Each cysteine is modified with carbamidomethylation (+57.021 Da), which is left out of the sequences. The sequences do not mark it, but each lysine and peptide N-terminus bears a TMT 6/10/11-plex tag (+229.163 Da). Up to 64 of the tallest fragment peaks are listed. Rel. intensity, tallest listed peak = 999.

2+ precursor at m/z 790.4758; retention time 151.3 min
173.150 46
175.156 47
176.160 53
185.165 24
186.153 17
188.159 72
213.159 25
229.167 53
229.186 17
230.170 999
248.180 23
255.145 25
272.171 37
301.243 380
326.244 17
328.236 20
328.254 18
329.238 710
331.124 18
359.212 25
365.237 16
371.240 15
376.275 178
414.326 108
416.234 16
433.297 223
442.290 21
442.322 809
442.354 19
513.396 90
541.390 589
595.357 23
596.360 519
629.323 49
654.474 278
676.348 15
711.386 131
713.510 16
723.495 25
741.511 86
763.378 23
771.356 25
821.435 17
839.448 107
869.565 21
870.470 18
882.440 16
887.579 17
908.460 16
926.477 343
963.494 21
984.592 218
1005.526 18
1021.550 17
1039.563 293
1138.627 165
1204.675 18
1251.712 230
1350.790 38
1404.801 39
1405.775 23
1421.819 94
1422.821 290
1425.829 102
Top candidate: VLVLSQDYGK 0.99
Modified residues: only the fixed ones | Chemical formula: C67[13C]8H124N14[15N]2O20 | Error: -1.0 ppm | Cleavages seen: 9 of 9 | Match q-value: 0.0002 | Protein: Spectrin beta chain, non-erythrocytic 1 (SPTBN1, Q01082) | Location: 549-558 | Precursor neutral mass: 1578.937 Da
Fragment assignments:
230.170	cleaved tag
442.322	b2
329.238	b1
541.390	b3
596.360	y3
301.243	a1
926.477	y6
1039.563	y7
654.474	b4
1251.712	y9
433.297	y2
984.592	b7
376.275	y1
1138.627	y8
711.386	y4
414.326	a2
839.448	y5
513.396	a3
741.511	b5
723.495	b5-H2O
213.159	internal-LV
185.165	internal-LV-CO
869.565	b6
331.124	internal-SQD
1204.675	b9
1021.550	y7-H2O
326.244	internal-LVL
821.435	y5-H2O
908.460	y6-H2O
713.510	a5

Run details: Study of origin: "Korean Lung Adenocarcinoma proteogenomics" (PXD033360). The sample was obtained from Homo sapiens. Protein cleavage by trypsin. Setup: Q Exactive, HCD.